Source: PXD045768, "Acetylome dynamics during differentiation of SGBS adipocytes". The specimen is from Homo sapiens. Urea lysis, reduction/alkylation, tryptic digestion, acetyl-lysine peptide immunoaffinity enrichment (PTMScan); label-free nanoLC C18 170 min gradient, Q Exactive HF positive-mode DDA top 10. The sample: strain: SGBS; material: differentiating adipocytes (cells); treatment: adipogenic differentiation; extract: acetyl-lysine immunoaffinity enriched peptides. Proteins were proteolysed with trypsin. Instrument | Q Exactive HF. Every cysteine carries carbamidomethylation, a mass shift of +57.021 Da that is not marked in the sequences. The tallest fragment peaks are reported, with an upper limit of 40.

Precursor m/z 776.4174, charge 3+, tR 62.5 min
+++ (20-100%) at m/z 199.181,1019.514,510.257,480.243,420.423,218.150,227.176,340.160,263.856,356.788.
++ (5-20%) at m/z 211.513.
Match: LIGDAAKNQVALNPQNTVFDAK
Confidence: possible
Fragment ions: a2 199.181, y2 218.150, b2 227.176, int(NPQ) 340.160, y4 480.243, y9++ 510.257, y9 1019.514